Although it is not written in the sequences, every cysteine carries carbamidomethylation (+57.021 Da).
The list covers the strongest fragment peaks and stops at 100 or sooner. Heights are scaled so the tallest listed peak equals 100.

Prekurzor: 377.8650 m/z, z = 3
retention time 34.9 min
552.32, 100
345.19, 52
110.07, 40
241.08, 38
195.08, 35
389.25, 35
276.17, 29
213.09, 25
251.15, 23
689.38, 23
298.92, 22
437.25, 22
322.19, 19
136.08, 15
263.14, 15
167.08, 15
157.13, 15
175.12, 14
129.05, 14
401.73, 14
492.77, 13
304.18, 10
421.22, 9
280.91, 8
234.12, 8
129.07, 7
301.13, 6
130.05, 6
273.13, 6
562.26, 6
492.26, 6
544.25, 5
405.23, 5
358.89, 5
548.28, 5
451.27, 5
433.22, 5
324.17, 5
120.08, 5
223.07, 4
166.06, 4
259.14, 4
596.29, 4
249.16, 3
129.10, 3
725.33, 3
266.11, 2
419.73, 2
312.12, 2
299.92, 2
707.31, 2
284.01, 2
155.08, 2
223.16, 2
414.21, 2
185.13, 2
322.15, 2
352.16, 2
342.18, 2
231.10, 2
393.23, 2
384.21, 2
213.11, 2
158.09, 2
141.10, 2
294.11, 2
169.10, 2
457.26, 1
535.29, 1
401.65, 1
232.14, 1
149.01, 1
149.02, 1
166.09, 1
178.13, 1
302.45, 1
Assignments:
mz,ion
110.07,immonium H
136.08,immonium Y
157.13,int AL-CO
158.09,y1-NH3
175.12,y1
185.13,int AL
223.16,int LH-CO
231.10,a2
241.08,b2-H2O
251.15,int LH
259.14,y2-NH3
273.13,int HY-CO
276.17,y2
301.13,int HY
312.12,b3-H2O
322.19,int ALH
345.19,y5^2
389.25,y3
401.73,y6^2
414.21,int LHY
437.25,y7^2
492.77,y8-H2O^2
535.29,y4-NH3
552.32,y4
562.26,b5-H2O
689.38,y5
725.33,b6-H2O
Peptide call: EEALHYLTR (99%)
Theoretical neutral mass: 1130.5720 Da
Error: +1.0 ppm
Matched intensity: 64%
Cleavages seen: 7 of 8
Protein: Protein SET (SET, Q01105)
Residues: 114-122

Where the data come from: Material from Homo sapiens was analysed. The peptide ions were fragmented by HCD.